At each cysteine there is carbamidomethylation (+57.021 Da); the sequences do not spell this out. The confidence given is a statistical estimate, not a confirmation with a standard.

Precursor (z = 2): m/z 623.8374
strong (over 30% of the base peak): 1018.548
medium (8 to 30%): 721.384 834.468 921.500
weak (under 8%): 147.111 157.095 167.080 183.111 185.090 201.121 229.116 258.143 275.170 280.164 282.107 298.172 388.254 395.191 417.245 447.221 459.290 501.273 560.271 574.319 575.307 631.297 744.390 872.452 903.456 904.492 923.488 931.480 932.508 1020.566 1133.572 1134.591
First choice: LDPSIFDALQK, probability 0.99
Modified residues: none | Formula: C57H91N13O18 | Calculated mass: 1245.6605 Da | Precursor error: -0.2 ppm | Bonds covered: 10 of 10 | Source protein: RuvB-like helicase 1 (pont, Q9VH07) | Position in protein: 172-182 | Neutral mass: 1245.660 Da | Order not fixed by the main ion series: none
Assignments:
147.111	y1+
275.170	y2+
388.254	y3+
459.290	y4+
574.319	y5+
721.384	y6+
834.468	y7+
921.500	y8+
1018.548	y9+
1133.572	y10+
229.116	b2+
258.143	y2-NH3+
395.191	b4-H2O+
201.121	a2+
298.172	a3+
157.095	int(PS-CO)
167.080	int(PS-H2O)
185.090	int(PS)
447.221	int(IFDA)
560.271	int(PSIFD)

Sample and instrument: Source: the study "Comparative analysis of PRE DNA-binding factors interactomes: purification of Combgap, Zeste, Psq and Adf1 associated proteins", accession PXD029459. Species of origin: Drosophila melanogaster. Sample conditions: strain: S2 cells; material: nuclear extract; extract: immunoprecipitation eluate. Protein digestion was performed with trypsin. Note that the instrument was Orbitrap Fusion Lumos.